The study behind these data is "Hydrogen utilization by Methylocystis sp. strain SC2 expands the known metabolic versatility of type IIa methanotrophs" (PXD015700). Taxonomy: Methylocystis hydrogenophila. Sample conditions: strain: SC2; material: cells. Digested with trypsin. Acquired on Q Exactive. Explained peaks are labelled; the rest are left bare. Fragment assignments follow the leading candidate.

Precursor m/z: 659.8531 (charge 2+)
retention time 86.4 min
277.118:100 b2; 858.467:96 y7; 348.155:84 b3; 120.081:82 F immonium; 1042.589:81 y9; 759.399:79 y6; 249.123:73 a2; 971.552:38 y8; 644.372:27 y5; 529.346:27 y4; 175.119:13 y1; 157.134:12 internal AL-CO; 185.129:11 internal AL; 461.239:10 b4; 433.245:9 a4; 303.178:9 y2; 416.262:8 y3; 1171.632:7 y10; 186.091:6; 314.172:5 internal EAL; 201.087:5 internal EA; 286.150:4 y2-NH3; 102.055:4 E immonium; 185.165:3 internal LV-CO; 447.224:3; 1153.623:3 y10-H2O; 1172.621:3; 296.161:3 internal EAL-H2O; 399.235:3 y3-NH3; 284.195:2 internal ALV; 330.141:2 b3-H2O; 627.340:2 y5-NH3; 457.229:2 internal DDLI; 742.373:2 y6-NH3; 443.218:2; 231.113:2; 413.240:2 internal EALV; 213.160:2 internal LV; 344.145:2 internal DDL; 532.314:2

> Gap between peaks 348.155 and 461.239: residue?
gap=113.084; residue=leucine or isoleucine (L/I); residue mass=113.084

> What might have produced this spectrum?
FEALVDDLIQR (secure)

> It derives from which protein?
Chaperone protein DnaK (dnaK_1, A0A9W6GRY0, Methylocystis echinoides), residues 300 to 310; the same sequence is also encoded elsewhere (other genes: 1).

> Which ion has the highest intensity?
m/z 277.118, ion b2, the first 2 residues (FE), charge 1+.